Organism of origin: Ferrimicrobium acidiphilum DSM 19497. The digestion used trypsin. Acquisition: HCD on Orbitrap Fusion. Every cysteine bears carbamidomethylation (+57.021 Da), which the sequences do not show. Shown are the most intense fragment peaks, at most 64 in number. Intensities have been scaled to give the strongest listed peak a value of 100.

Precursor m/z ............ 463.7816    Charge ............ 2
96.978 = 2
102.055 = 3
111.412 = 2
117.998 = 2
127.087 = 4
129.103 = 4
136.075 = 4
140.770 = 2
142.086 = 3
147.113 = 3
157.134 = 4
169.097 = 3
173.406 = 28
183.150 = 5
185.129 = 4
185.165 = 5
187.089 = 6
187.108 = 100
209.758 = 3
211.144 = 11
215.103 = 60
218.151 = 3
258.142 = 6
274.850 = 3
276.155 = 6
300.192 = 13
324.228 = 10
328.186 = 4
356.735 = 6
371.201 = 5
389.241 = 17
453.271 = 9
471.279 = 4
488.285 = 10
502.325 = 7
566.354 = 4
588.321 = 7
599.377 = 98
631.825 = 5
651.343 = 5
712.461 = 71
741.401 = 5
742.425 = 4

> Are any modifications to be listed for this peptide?
The answer is no.

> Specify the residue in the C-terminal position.
Lysine (K).

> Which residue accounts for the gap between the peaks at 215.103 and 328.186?
The match is leucine or isoleucine (L/I): gap 113.083, residue mass 113.084.

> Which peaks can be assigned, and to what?
y1 147.113; y2 276.155; y3 389.241; y4 502.325; y5 599.377; y5 2+ 300.192; y6 712.461; y6 2+ 356.735; b2 215.103; b3 328.186; y1-H2O 129.103; y2-H2O 258.142; a2 187.108; internal LP-CO 183.150; internal LP 211.144; internal LPL 324.228; internal PLLE 453.271; Imm-E 102.055

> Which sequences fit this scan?
DVLPLLEK [0.99]

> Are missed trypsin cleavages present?
None present.

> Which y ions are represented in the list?
y1, y2, y3, y4, y5 and y6.

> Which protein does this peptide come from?
Chaperonin GroEL (groL2, A0A0D8FWT3), residues 230 to 237.

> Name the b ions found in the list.
b2 and b3.